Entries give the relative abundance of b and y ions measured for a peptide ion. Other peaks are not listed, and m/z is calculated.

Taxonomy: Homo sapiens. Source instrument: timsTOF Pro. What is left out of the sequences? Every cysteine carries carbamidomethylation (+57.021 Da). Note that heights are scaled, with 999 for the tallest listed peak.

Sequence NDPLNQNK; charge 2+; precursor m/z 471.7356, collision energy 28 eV
389.21 573 y3
503.26 385 y4
554.26 335 b5
616.34 999 y5
682.32 355 b6
713.39 725 y6

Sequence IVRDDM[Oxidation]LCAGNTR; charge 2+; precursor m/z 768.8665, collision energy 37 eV
369.26 599 b3
484.29 999 b4
599.31 787 b5
791.38 724 y7
1019.46 306 b8
1053.45 256 y9
1168.47 300 y10

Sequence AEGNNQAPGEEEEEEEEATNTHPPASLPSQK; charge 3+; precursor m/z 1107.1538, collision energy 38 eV
486.19 357 b5
614.25 467 b6
685.29 467 b7
689.36 999 y13++
782.34 613 b8
924.51 372 y9
1318.09 569 y24++

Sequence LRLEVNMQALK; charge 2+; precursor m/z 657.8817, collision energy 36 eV
260.20 694 y2
331.23 379 y3
512.32 999 b4
611.39 925 b5
704.38 583 y6
725.43 833 b6
803.44 83 y7
856.47 426 b7
932.49 574 y8
984.53 611 b8
1045.57 351 y9
1055.57 675 b9
1168.65 333 b10

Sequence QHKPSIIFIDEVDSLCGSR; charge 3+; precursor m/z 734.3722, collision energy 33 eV
346.20 739 b6++
394.22 422 b3
476.27 999 b8++
479.20 525 y4
532.82 779 b9++
590.33 649 b10++
592.29 649 y5
654.85 726 b11++
679.32 493 y6
691.39 584 b6
699.32 726 y12++
794.35 636 y7
804.47 869 b7
805.41 435 b14++
855.92 454 y15++
893.41 623 y8
904.45 597 y16++
1022.46 428 y9
1137.48 383 y10
1179.65 435 b10
1250.57 558 y11

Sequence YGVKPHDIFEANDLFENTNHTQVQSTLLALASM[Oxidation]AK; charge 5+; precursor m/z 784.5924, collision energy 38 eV
452.22 760 y4
455.74 551 b8++
523.25 664 y5
593.80 397 b10++
629.32 590 b11++
636.34 999 y6
682.37 307 b6
707.38 732 y7
743.85 573 b13++
797.39 244 b7
800.39 619 b14++
820.46 812 y8
873.93 738 b15++
910.48 562 b8
933.54 624 y9
938.45 880 b16++
1045.99 125 b18++
1121.62 511 y11
1186.59 420 b10
1286.10 573 b22++
1486.70 329 b13

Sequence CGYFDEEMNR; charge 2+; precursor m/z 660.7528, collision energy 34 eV
381.12 275 b3
420.20 999 y3
549.24 694 y4
643.22 839 b5
678.29 618 y5
793.31 686 y6
940.38 557 y7
1160.47 633 y9

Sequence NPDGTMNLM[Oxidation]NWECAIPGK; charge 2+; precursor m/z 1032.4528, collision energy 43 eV
301.19 999 y3
327.13 886 b3
414.27 660 y4
645.34 451 y6
730.28 669 b7
774.38 435 y7

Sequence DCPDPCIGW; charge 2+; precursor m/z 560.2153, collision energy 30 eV
262.12 722 y2
276.06 759 b2
375.20 999 y3
488.14 635 b4
535.23 445 y4
585.20 423 b5
632.29 751 y5
745.23 547 b6
844.37 372 y7
858.31 787 b7
915.33 66 b8

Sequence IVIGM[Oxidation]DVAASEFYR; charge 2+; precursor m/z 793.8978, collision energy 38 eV
383.27 372 b4
485.25 355 y3
530.30 272 b5
614.29 497 y4
645.33 497 b6
701.33 426 y5
744.40 414 b7
772.36 662 y6
815.43 431 b8
843.40 999 y7
942.47 620 y8
973.50 290 b10
1057.49 497 y9
1204.53 65 y10
1261.55 355 y11
1374.64 301 y12

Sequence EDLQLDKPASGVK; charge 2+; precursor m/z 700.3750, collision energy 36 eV
245.08 647 b2
358.16 684 b3
390.23 999 y4
461.27 604 y5
486.22 684 b4
558.32 549 y6
686.42 413 y7
714.33 759 b6
801.45 450 y8
914.53 684 y9
939.48 629 b8
1042.59 321 y10
1154.57 549 b11
1253.64 302 b12